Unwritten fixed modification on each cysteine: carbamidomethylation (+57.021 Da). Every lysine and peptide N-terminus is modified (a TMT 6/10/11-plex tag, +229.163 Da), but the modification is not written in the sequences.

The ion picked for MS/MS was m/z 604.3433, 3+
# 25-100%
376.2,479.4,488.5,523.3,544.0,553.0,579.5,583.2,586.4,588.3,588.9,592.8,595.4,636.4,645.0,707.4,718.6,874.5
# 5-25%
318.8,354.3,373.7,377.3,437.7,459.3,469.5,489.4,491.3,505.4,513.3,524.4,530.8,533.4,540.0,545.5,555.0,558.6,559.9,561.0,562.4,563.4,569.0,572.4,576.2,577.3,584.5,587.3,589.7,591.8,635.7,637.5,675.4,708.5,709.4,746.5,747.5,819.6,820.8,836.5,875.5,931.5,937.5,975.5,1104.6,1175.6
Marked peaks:
376.2  y1
523.3  y2
636.4  y3
318.8  y3 2+
707.4  y4
354.3  y4 2+
836.5  y5
937.5  y6
469.5  y6 2+
533.4  y7 2+
569.0  y8 2+
562.4  b3
675.4  b4
746.5  b5
874.5  b6
437.7  b6 2+
975.5  b7
488.5  b7 2+
1104.6  b8
553.0  b8 2+
1175.6  b9
588.3  b9 2+
645.0  b10 2+
718.6  b11 2+
559.9  y8-H2O 2+
479.4  b7-H2O 2+
544.0  b8-H2O 2+
579.5  b9-H2O 2+
377.3  y1 isotope
524.4  y2 isotope
563.4  b3 isotope
637.5  y3 isotope
708.5  y4 isotope
747.5  b5 isotope
875.5  b6 isotope
Proposed sequence: ANFLAQTEALM[Oxidation]K
How sure: 0.99
Next best: none close
Modified residues: oxidation on M11
Matched intensity: 64%
Backbone bonds with an ion: 9 of 11
Residues the ladder does not order: A1-F3

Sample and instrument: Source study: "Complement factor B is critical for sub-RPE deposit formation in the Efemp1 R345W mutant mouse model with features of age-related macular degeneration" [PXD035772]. The sample originates from Mus musculus. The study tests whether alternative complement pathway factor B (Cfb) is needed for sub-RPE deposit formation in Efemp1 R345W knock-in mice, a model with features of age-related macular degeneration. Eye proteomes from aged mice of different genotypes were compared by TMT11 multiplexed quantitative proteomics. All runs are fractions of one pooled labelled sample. Enzyme used for proteolysis: trypsin. Instrument: Orbitrap Fusion Lumos (fragmentation by CID). The fragment scans are low resolution (about ±0.5 m/z).